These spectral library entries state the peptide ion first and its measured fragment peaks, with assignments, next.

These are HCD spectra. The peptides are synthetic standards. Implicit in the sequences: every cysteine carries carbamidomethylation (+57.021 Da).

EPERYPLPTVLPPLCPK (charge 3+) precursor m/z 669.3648
120.080 13
129.102 28 y1-H2O
136.076 35 imm(Y)
171.113 26
181.097 74
183.149 24 int PL-CO
199.108 47 a2
211.144 20 int PL
244.166 23 y2
252.171 22
270.180 13
280.166 58 int PTV-H2O
298.176 49 int PTV
307.670 19 y5^2
315.155 34
329.152 22 b5-H2O^2
356.196 278 y6^2
377.680 65 b6-H2O^2
383.264 20
404.195 23 y3
411.261 27 int LPTV
412.740 16 y7^2
434.219 22 b7-H2O^2
468.228 57 int PPLC
477.756 14
494.235 49 b4-H2O
524.267 66
533.273 60 b9-H2O^2
542.280 23 b9^2
559.803 52
561.323 46 y10^2
568.812 16
573.802 70
581.311 15
582.807 79 b10-H2O^2
591.812 61 b10^2
614.333 128 y5
630.349 15
648.354 25 b11^2
648.635 15
657.292 92
657.696 18
675.311 13 b5
693.374 36
711.386 999 y6
756.403 23 int PERYPL
824.470 144 y7
839.443 28
857.459 24
867.436 310 b7-H2O
885.446 154 b7
923.539 48 y8
1024.583 36 y9
1034.569 14
1047.526 79
1065.538 70 b9-H2O
1083.549 36 b9
1103.643 16
1121.641 56 y10
1164.605 72 b10-H2O
1182.618 60 b10
1277.688 26 b11-H2O
1278.710 20
1295.704 36 b11
Match confidence: firm, 99%

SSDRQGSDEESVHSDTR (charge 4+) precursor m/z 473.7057
110.071 117 imm(H)
129.066 142
129.102 148
147.076 318 a2
157.133 58
175.072 245 b2
234.144 79
276.166 999 y2
308.145 313 y5^2
340.123 87 int HSD
357.679 59 y6^2
386.863 80
401.196 185 y7^2
456.712 84 y8-H2O^2
461.262 114
461.591 70
465.718 136 y8^2
466.931 57
467.255 158
467.590 198
469.202 232 p-H2O^4
469.456 111 p-H2O^4 iso1
478.224 290 y4
521.233 155 y9-H2O^2
530.241 183 y9^2
534.906 157 y14^3
544.250 77
567.246 175
567.576 251
571.273 61
573.250 884 y15^3
579.790 457
587.753 304 y10^2
590.252 69
590.590 88
596.254 249
596.590 319
602.261 956 y16^3
605.589 138
606.262 67
606.349 63
615.285 503 y5
631.273 246 b6
644.853 100
645.351 158
655.268 61
659.274 80
660.833 69
664.276 111
693.378 73
707.320 133
712.786 58
714.347 63 y6
721.791 280
746.304 60
756.296 62
756.801 70
765.307 135
780.411 57
781.411 77
801.384 104 y7
899.334 68
986.365 57
1103.459 63
Match confidence: firm, 99%

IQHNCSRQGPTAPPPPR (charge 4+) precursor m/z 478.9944
110.071 408 imm(H)
115.086 86
126.054 99
129.102 578
130.086 123
131.117 89
136.075 88
147.112 117
155.081 100 int GP
173.129 330
175.119 336 y1
195.113 79 int PP
201.123 98
212.139 63
225.123 71 b2-NH3
226.118 73
226.155 58
233.642 296 y4^2
242.149 57 b2
249.097 82
252.107 73 int HN
255.145 70 y2-NH3
272.172 103 y2
276.165 63
282.169 366 y5^2
309.192 60
351.213 56 a3
352.197 106 y3-NH3
369.225 466 y3
373.201 112
379.208 93 b3
420.680 60
449.249 71 y4-NH3
466.277 999 y4
470.235 65
476.195 72
497.725 84
510.722 197
519.733 105
527.262 64
532.246 64 b9-H2O^2
541.249 241 b9^2
561.260 64
563.331 378 y5
574.757 58
604.314 65
604.818 74
614.323 68
618.293 73
631.294 171 b11-H2O^2
640.301 82 b11^2
653.322 56
678.347 57
687.357 95
701.417 63
711.378 54
757.386 96
798.470 61
799.410 88
857.379 57
883.381 82
972.435 58
1020.442 64
1081.502 105 b9
Match confidence: firm, 99%

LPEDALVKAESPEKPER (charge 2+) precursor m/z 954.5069
129.102 484
175.118 168 y1
183.149 104 a2
199.071 157 int ES-H2O
201.122 169
216.097 155
217.082 159 int ES
218.150 162
227.103 120 int PE
246.577 107
312.156 135
342.131 196 int PED
375.163 119
401.211 217 y3
413.168 269 int PEDA
417.990 106
433.242 333
488.249 107
498.255 235 a5
526.253 509 b5
529.310 258 y4
546.323 106
582.269 127
611.338 270 a6
639.330 235 b6
682.364 122
727.402 133 y13^2
745.337 114
755.404 220 y6
768.630 104
772.363 105
779.377 109
784.910 149 y14^2
839.588 116
842.432 403 y7
847.398 116
857.663 120
890.412 135
897.961 506 y16^2
899.967 119
903.475 224
920.486 999
922.445 184
937.514 111
942.450 121
945.476 135
945.980 176 p-NH3^2
971.470 327 y8
1042.523 687 y9
1048.580 237 b10-H2O
1153.599 109 b11
1161.649 116
1170.607 930 y10
1234.585 129
1248.697 212
1269.681 500 y11
1363.714 368
1379.652 105
1382.773 204 y12
1416.753 109
1424.939 102
1641.798 118
1697.921 121
1752.758 101
Match confidence: firm, 99%

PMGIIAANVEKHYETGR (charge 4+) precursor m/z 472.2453
110.072 240 imm(H)
112.076 319
115.087 160
120.081 521
129.102 999
130.086 274
136.076 349 imm(Y)
140.071 302
143.118 178 int GI-CO
147.113 419
153.103 162
157.134 151
169.134 122
171.113 133 int GI
173.128 232
175.119 280 y1
183.149 216
185.165 126
186.124 127
199.181 151
201.105 136 a2
201.124 176
211.145 112
221.129 176
226.119 151
229.100 108 b2
233.132 197
240.135 114
261.126 161
275.209 117
286.122 314 b3
333.189 151 y3
371.207 319
381.678 240 y6^2
399.206 491 b4
435.291 190
445.733 128 y7^2
462.228 160 y4
470.248 108
501.245 144 y8-H2O^2
510.247 187 y8^2
512.292 266 b5
559.782 181 y9^2
560.294 131
570.337 401
583.327 191 b6
584.343 108
608.284 171 y10-NH3^2
616.803 220 y10^2
617.382 213
622.322 117
625.295 402 y5
643.809 161 y11-NH3^2
652.325 288 y11^2
679.339 131 y12-NH3^2
683.426 207
686.380 256
687.841 355 y12^2
737.415 108
744.375 168 y13^2
762.354 529 y6
803.444 416
890.447 210 y7
1019.501 148 y8
Match confidence: firm, 99%

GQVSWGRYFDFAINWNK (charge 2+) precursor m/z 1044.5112
129.102 220 y1-H2O
147.112 127 y1
159.091 238 imm(W)
169.060 79 b2-NH3
186.086 242 b2
226.116 96
243.144 96 y2-H2O
285.154 95 b3
301.129 206 int NW
430.209 104 y3-NH3
447.235 393 y3
544.253 158 y4-NH3
561.277 625 y4
615.295 73 b6
658.306 100
674.360 200 y5
707.827 340 b12^2
745.396 195 y6
764.372 102 b13^2
771.383 127 b7
821.394 152 b14^2
858.909 92 y13^2
892.469 436 y7
898.412 103
902.444 81 y14^2
914.433 196 b15^2
934.461 111 b8
947.473 145
951.958 116 y15^2
953.944 82
962.939 110 b16-NH3^2
971.941 90
989.487 89 y8-H2O
990.968 76
1007.507 81 y8
1012.003 203
1022.033 86
1022.490 168
1026.516 83
1026.988 198
1027.473 128
1035.012 255
1035.503 373 p-H2O^2
1035.994 742 p-NH3^2
1079.880 79
1081.525 115 b9
1196.546 884 b10
1329.245 72
1343.603 288 b11
1357.632 78
1386.679 105
1414.658 533 b12
1499.737 309 a13
1514.804 81
1527.730 999 b13
1530.713 83
1613.797 79
1641.784 900 b14
1642.763 74
1716.819 72 y13
1776.994 78
1799.857 167 a15
1803.850 86 y14
1827.835 188 b15
Match confidence: firm, 99%